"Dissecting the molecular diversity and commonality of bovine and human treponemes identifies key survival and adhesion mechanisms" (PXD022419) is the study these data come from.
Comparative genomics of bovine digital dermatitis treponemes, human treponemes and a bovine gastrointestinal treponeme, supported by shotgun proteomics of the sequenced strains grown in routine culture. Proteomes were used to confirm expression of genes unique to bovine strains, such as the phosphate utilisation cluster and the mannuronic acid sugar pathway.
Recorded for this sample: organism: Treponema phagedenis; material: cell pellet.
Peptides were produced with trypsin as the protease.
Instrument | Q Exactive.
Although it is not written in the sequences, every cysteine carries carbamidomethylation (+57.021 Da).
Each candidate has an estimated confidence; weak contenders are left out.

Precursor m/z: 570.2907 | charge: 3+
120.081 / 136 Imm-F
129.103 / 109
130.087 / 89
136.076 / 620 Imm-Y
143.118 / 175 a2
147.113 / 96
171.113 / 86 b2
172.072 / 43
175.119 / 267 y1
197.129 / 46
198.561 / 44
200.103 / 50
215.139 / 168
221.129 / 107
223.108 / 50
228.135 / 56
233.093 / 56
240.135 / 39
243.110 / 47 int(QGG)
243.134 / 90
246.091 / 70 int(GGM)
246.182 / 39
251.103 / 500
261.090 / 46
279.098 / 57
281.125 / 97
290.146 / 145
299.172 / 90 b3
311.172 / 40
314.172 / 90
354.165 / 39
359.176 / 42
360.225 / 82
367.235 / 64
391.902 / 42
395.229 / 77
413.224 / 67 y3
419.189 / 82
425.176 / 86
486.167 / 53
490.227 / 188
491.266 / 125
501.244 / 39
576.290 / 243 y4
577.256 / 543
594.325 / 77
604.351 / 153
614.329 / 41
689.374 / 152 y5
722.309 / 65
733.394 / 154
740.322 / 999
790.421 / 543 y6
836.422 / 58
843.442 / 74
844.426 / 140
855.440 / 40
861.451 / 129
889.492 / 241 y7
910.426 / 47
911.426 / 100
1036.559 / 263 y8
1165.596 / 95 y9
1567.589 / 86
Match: VAQGGMEFVTIYHTR
Certainty: confident
Mods: none
Chemical formula: C76H117N21O22S
Calculated mass: 1707.8403 Da
Precursor mass error: +5.8 ppm
Matched intensity: 35%
Source protein: RNA methyltransferase (FUT82_13340, A0A0B7GWY4)
Probably mixed in: ELAVQAANGIYSAEDR (3+, m/z 569.62): b2 243.134, y2 290.146, b3 314.172, y3 419.189, y4 490.227, y5 577.256, y6 740.322, y8 910.426